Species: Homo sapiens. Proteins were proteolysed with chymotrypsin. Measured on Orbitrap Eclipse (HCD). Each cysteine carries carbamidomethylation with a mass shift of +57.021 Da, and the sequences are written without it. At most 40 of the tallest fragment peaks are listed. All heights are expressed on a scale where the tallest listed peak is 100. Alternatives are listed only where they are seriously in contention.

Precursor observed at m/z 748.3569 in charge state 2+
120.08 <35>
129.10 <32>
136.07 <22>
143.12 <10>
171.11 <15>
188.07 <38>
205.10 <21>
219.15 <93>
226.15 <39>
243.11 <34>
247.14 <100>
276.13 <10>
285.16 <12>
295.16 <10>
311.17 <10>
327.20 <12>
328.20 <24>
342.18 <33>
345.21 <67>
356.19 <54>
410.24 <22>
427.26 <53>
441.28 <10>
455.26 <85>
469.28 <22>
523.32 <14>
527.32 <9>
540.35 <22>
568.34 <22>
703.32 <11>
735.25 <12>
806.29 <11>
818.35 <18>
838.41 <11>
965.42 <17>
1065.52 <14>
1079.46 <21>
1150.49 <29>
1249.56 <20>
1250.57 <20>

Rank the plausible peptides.
VFVANFDENDPKT
Confidence in the match: 99%
Lower-ranked matches: none found

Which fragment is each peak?
120.08	Imm-F
143.12	int(VA-CO)
171.11	int(VA)
219.15	a2+
226.15	int(PK)
247.14	b2+
285.16	int(VAN)
327.20	y3-H2O+
328.20	b3-H2O+
345.21	y3+
703.32	y6+
818.35	y7+
965.42	y8+
1079.46	y9+
1150.49	y10+
1249.56	y11+
1250.57	y11+ isotope

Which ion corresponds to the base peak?
m/z 247.14, ion b2+, the first 2 residues (VF), charge 1+.

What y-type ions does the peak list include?
y3, y6, y7, y8, y9, y10 and y11.